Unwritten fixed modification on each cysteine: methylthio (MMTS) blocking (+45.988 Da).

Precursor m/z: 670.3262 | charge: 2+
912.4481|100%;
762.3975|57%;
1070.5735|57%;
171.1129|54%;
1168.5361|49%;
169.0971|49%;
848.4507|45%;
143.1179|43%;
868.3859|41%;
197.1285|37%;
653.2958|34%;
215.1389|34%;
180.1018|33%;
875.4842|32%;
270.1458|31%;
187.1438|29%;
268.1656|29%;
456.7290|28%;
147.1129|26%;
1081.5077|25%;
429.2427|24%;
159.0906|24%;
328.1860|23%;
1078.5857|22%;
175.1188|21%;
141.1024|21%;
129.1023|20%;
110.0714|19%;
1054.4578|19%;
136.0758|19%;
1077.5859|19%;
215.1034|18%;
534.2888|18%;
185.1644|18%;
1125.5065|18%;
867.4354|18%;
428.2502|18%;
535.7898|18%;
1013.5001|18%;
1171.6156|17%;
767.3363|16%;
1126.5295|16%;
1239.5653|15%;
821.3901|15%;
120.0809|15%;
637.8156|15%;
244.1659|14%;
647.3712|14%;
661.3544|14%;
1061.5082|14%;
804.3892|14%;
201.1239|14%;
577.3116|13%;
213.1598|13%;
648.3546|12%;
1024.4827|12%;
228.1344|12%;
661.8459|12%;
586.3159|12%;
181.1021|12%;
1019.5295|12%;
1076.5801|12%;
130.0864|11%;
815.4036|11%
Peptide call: LTAWTNPDFM[Oxidation]K [very strong]
Modified residues: oxidation on M10; Elemental formula: C61H90N14O18S; Precursor mass error: +7.5 ppm; Share of listed intensity explained: 25%; Cleavages seen: 6 of 10; From protein: Serpin family B member 9 (Serpinb9, A0A8I6A0T8); Position in protein: 273-283; Taxon: Rattus norvegicus; Residues the ladder does not order: L1-T2, P7-M10
Fragment assignments: 147.11 = y1 | 653.30 = y5 | 767.34 = y6 | 868.39 = y7 | 1054.46 = y8 | 1125.51 = y9 | 215.14 = b2 | 129.10 = y1-H2O | 130.09 = y1-NH3 | 804.39 = y7-CH4SO | 1061.51 = y9-CH4SO | 197.13 = b2-H2O | 268.17 = b3-H2O | 187.14 = a2 | 120.08 = imm(F) | 159.09 = imm(W)

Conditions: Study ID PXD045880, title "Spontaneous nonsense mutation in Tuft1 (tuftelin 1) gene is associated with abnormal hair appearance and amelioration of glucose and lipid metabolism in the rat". Sampled organism(s): Rattus norvegicus. Conditions of this sample: strain: BXH6 recombinant inbred; material: liver; genotype: Tuft1 nonsense mutant. The protein sample was treated with trypsin for digestion. Recorded with HCD fragmentation (instrument: Orbitrap Exploris 480).